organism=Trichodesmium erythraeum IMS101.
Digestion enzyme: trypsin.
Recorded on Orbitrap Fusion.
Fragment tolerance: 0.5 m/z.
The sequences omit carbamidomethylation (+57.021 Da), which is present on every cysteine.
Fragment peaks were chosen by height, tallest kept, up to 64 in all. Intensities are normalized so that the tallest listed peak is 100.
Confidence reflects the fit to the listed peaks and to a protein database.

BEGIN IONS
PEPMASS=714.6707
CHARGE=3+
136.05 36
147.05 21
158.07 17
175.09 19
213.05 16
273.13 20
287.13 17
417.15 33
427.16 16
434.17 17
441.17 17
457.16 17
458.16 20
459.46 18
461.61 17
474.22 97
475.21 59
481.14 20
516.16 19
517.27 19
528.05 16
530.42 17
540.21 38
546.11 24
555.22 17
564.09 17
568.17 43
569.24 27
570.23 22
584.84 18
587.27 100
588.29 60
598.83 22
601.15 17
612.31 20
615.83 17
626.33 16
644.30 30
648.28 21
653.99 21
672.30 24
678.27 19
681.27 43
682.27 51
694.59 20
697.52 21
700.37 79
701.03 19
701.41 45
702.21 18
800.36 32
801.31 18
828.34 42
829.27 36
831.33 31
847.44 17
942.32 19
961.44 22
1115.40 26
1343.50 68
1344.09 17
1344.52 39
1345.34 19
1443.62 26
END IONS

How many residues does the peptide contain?
21 residues in total.

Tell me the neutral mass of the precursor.
It comes to 2140.990 Da, via (m/z − 1.00728) × 3.

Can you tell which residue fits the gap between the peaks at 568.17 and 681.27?
Difference 113.10, in line with leucine or isoleucine (L/I) (residue mass 113.08).

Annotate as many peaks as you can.
175.09 → y1 +R
417.15 → y4 +GQG
474.22 → y5 +G
587.27 → y6 +I
700.37 → y7 +L
601.15 → y12(2+)
568.17 → b5
681.27 → b6 +L
828.34 → b7 +F
942.32 → b9 +GG
1343.50 → b13
672.30 → b13(2+)
158.07 → y1-NH3
457.16 → y5-NH3
682.27 → y7-H2O
1443.62 → y15-H2O
847.44 → y17-H2O(2+)
540.21 → a5
800.36 → a7

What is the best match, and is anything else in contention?
* (pyro)-QGFDHLFGGDGNDVLIGGQGR 0.99

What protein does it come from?
Na-Ca exchanger/integrin-beta4 (Tery_3408, Q10Z15), residues 35 to 55.

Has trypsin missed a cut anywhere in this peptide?
No site was missed.